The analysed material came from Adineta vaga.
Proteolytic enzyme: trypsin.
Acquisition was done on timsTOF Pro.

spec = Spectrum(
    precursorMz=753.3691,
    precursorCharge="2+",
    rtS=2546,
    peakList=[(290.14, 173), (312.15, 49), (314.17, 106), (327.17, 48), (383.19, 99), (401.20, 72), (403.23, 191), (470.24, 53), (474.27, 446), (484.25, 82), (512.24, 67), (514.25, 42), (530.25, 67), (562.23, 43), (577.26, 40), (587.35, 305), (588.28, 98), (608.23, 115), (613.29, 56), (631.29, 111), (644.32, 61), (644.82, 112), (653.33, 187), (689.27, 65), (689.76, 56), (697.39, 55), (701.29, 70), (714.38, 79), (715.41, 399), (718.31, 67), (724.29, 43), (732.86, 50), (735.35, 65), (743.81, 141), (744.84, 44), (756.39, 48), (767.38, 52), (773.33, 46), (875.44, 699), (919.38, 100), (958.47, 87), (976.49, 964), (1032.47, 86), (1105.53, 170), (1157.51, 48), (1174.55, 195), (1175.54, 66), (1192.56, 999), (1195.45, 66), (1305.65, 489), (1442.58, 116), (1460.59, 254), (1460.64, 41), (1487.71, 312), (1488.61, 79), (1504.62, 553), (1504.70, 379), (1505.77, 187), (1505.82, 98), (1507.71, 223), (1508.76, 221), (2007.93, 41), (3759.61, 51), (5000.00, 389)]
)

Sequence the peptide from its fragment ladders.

In neutral form, the 2+ precursor at m/z 753.3691 has a mass of 1504.724 Da.

y series from the C-terminal end, starting value H2O + H+ (19.018):
y2 290.14: +271.12 = a mass that would fit D + R
y3 403.23: +113.09 = L/I
y4 474.27: +71.04 = A
y5 587.35: +113.08 = L/I
y6 715.41: +128.06 = Q
y7 875.44: +160.03 = C(+57.02)
y8 976.49: +101.05 = T
y9 1105.53: +129.04 = E
y10 1192.56: +87.03 = S
y11 1305.65: +113.09 = L/I
Taking the last y ion from MH+ leaves 200.08 = a mass that would fit A + E

b ladder, starting at 1.007 for a proton, read from the N-terminus:
b? 314.17: +313.16 = an unresolved gap
b? 401.20: +87.03 = S
b? 530.25: +129.05 = E
b? 631.29: +101.04 = T
b? 919.38: +288.09 = a mass that would fit C(+57.02) + Q
b? 1032.47: +113.09 = L/I

From these steps alone: <gap 200.08>LSETC(+57.02)QLAL<gap 271.12>. Read L as L or I.

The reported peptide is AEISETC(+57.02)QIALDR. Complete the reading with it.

AE weighs 200.080, for the gap of 200.08.
DR weighs 271.128, for the gap of 271.12.
Whole peptide: calculated 1504.719 Da, measured 1504.724.

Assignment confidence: high, 99%
Peak labels:
- y10, 1192.56
- y8, 976.49
- y7, 875.44
- y11, 1305.65
- y4, 474.27
- y6, 715.41
- y5, 587.35
- y10-H2O, 1174.55
- y3, 403.23
- y11²⁺, 653.33
- y2, 290.14
- y9, 1105.53
- b6, 631.29
- b3, 314.17
- b8, 919.38
- b4-H2O, 383.19
- y10-NH3²⁺, 588.28
- y8-H2O, 958.47
- b9, 1032.47
- b4, 401.20
- b5, 530.25
- b5-H2O, 512.24
- y10-NH3, 1175.54
- y11-H2O²⁺, 644.32
- b6-H2O, 613.29